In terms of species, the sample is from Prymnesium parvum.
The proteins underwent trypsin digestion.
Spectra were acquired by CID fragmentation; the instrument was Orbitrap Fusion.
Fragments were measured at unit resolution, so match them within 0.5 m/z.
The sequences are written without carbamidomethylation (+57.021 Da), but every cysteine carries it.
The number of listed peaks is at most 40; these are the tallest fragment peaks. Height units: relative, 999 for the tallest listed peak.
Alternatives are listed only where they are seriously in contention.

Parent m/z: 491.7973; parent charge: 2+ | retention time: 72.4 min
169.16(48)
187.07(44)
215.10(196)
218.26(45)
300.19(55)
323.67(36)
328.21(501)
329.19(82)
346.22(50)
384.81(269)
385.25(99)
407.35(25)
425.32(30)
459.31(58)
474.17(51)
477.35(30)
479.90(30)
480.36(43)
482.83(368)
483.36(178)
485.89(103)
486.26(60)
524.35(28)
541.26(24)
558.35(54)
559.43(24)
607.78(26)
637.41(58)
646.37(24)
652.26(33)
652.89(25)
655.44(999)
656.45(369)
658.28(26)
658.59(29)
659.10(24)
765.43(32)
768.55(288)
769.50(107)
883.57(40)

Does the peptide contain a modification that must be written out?
Nope.

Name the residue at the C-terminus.
Residue: lysine (K).

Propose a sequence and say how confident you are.
VDLPVLQAK, 99%

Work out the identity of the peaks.
187.07 -> a2; 215.10 -> b2; 218.26 -> y2; 300.19 -> a3; 328.21 -> b3; 346.22 -> y3; 384.81 -> y7++; 407.35 -> b4-H2O; 425.32 -> b4; 459.31 -> y4; 482.83 -> precursor-H2O++; 524.35 -> b5; 541.26 -> y5-NH3; 558.35 -> y5; 559.43 -> y5 iso1; 637.41 -> b6; 655.44 -> y6; 656.45 -> y6 iso1; 765.43 -> b7; 768.55 -> y7; 769.50 -> y7 iso1; 883.57 -> y8

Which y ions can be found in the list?
y2, y3, y4, y5, y6, y7 and y8.